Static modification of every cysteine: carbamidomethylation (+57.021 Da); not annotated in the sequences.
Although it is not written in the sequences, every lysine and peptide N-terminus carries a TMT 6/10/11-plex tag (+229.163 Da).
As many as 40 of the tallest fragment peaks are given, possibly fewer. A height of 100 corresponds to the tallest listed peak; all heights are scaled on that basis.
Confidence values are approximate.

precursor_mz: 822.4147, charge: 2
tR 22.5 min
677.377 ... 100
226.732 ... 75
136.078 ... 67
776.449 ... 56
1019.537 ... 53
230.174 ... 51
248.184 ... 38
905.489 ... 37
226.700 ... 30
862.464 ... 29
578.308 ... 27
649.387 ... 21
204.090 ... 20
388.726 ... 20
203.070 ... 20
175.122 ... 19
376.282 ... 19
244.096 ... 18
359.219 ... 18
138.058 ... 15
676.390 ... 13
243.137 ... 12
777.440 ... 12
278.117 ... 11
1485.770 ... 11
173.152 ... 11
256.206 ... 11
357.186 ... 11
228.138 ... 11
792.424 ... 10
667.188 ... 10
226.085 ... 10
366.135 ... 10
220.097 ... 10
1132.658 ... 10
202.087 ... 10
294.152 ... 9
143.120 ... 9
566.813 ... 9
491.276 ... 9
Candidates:
#1 SSSSVVENLEYNS [0.99]
Molecular formula: C66[13C]4H111N16[15N]O28
Theoretical neutral mass: 1642.7889 Da
Intensity explained: 59%
Cleavages seen: 7 of 12
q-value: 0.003
Observed mass: 1642.815 Da
Specificity: one end was not made by the enzyme
Annotated peaks:
677.377 ... 100 [b5]
226.732 ... 75 [unassigned]
136.078 ... 67 [imm Y]
776.449 ... 56 [b6]
1019.537 ... 53 [b8]
230.174 ... 51 [tag ion]
248.184 ... 38 [unassigned]
905.489 ... 37 [b7]
226.700 ... 30 [unassigned]
862.464 ... 29 [unassigned]
578.308 ... 27 [b4]
649.387 ... 21 [a5]
204.090 ... 20 [unassigned]
388.726 ... 20 [unassigned]
203.070 ... 20 [y2-NH3]
175.122 ... 19 [unassigned]
376.282 ... 19 [unassigned]
244.096 ... 18 [EN internal]
359.219 ... 18 [unassigned]
138.058 ... 15 [unassigned]
676.390 ... 13 [unassigned]
243.137 ... 12 [LE internal]
777.440 ... 12 [b6 13C]
278.117 ... 11 [YN internal]
1485.770 ... 11 [unassigned]
173.152 ... 11 [unassigned]
256.206 ... 11 [unassigned]
357.186 ... 11 [ENL internal]
228.138 ... 11 [NL internal]
792.424 ... 10 [unassigned]
667.188 ... 10 [unassigned]
226.085 ... 10 [EN-H2O internal]
366.135 ... 10 [y3-NH3]
220.097 ... 10 [y2]
1132.658 ... 10 [unassigned]
202.087 ... 10 [y2-H2O]
294.152 ... 9 [unassigned]
143.120 ... 9 [unassigned]
566.813 ... 9 [unassigned]
491.276 ... 9 [b3]

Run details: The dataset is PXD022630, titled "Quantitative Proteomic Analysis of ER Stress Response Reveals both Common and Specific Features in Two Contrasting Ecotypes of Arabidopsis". Taxonomy: Arabidopsis thaliana. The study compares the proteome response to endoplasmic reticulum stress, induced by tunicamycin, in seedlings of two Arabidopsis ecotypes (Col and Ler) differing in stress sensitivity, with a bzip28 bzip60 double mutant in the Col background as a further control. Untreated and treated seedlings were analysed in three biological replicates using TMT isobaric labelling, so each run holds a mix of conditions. Experimental condition: material: whole seedlings. Peptides were produced with trypsin as the protease. Spectra from Q Exactive, fragmentation method HCD.